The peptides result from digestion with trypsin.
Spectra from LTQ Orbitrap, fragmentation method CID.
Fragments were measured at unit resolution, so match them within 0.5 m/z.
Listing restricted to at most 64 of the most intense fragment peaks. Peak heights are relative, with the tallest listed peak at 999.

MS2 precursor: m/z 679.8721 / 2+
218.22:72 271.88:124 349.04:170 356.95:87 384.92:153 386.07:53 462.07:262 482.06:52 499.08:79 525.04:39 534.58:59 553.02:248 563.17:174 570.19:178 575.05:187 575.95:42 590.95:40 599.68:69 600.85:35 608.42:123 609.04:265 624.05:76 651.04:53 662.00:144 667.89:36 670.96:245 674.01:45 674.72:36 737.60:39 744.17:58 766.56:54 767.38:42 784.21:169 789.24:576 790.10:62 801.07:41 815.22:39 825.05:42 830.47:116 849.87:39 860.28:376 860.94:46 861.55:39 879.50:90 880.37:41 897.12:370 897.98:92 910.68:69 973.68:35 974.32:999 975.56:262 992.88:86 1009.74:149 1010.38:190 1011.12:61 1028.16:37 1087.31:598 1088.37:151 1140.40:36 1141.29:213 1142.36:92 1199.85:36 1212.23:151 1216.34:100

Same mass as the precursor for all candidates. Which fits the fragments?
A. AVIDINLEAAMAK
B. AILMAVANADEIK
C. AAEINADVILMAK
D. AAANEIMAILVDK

C, that is, AAEINADVILMAK.

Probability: 99%
Interpreted peaks:
  974.32 y9
  1087.31 y10
  789.24 y7
  860.28 y8
  897.12 b9
  462.07 y4
  553.02 b6-NH3
  670.96 precursor-H2O++
  1141.29 b11
  1010.38 b10
  575.05 y5
  570.19 b6
  349.04 y3
  784.21 b8
  384.92 b4
  1088.37 y10 13C
  271.88 b3
  1216.34 y11
  897.98 b9 13C
  1142.36 b11 13C
  356.95 a4
  499.08 b5
  790.10 y7 13C
  386.07 b4 13C
  482.06 b5-NH3
  575.95 y5 13C